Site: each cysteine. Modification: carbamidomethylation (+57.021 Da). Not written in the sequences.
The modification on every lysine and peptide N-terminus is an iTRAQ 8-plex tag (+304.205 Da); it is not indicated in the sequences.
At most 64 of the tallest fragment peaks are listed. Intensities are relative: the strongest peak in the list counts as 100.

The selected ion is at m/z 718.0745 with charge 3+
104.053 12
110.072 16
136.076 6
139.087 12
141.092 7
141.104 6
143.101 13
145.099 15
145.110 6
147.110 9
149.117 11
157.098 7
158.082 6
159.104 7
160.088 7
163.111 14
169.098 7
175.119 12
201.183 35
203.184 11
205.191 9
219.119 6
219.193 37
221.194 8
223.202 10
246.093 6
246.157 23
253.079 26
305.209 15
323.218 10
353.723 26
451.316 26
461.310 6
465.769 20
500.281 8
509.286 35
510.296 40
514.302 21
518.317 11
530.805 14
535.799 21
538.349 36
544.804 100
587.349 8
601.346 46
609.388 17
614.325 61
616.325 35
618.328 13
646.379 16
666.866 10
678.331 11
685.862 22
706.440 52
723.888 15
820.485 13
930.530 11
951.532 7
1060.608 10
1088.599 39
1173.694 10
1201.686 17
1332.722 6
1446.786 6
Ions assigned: {"Imm-M": 104.053, "int PA-CO": 141.104, "int PA": 169.098, "int MN": 246.093, "y4^2": 353.723, "y1": 451.316, "b1": 461.310, "b6^2": 465.769, "b7-H2O^2": 500.281, "b7^2": 509.286, "b8-H2O^2": 535.799, "y2": 538.349, "b8^2": 544.804, "b9^2": 601.346, "y3": 609.388, "b10^2": 666.866, "y4": 706.440, "b11^2": 723.888, "y5": 820.485, "b6": 930.530, "y6": 951.532, "a8": 1060.608, "b8": 1088.599, "a9": 1173.694, "b9": 1201.686, "b10": 1332.722}
Top candidate: RPISGDSAIMNPASK
Probability: 0.99
Mods: only the fixed ones; Elemental formula: C78[13C]14H158N26[15N]2O28S; Calculated monoisotopic mass: 2151.1931 Da; Mass error: +4.0 ppm; Intensity explained: 49%; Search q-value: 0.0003; Source protein: Clathrin heavy chain (A0A1B1LJC9); Location: 64-78; Precursor neutral mass: 2151.202 Da

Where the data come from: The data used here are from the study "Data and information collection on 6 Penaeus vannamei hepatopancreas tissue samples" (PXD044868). This one is from Penaeus vannamei. Experimental condition: material: hepatopancreas; treatment: white spot syndrome virus infection; time: 12 h post infection. Proteolysis: trypsin. These spectra were measured on Q Exactive HF.